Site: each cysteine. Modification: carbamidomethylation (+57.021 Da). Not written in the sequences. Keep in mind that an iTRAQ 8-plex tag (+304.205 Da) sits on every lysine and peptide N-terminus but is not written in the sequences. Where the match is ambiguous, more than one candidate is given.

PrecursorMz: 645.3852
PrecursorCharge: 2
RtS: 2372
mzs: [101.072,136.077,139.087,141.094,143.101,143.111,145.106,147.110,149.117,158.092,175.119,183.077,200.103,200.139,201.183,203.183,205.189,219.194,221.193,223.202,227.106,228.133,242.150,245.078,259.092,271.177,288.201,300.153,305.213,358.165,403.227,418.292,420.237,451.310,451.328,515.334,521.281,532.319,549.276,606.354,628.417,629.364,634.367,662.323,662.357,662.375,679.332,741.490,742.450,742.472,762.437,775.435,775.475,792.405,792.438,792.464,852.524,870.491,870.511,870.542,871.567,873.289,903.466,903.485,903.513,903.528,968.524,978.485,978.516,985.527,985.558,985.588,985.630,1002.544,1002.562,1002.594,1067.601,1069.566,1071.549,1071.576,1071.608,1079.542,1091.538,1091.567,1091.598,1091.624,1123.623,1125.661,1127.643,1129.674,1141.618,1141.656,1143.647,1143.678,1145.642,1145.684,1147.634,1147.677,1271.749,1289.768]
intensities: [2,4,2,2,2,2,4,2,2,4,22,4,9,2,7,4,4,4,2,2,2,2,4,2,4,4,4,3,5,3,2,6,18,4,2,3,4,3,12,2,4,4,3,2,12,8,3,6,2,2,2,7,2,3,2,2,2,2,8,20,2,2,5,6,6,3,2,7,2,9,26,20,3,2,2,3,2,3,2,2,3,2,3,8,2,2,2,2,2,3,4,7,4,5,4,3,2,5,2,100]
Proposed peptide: DELLQVLR (confident, 99%)
Formula: C50[13C]7H100N15[15N]O17; Theoretical neutral mass: 1288.7658 Da; Precursor error: -7.7 ppm; Explained intensity: 48%; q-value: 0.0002; Protein's organism: Felis catus; Observed mass: 1288.756 Da
Labelled peaks:
1289.768 parent+
985.558 b6-NH3+
175.119 y1+
870.542 y7+
420.237 b1+
549.276 b2+
662.375 b3+
775.435 b4+
741.490 y6+
903.513 b5+
305.213 whole tag
521.281 a2+
158.092 y1-NH3+
288.201 y2+
628.417 y5+
271.177 y2-NH3+
634.367 a3+
515.334 y4+
1002.562 b6+
852.524 y7-H2O+
101.072 Q immonium

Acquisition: Organism: Felis catus. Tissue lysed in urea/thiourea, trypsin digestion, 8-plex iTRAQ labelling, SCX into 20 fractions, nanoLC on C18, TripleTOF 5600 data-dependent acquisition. The sample: time: 7 days post-infection. Digestion of the proteins employed trypsin. Instrument for these spectra: TripleTOF 5600.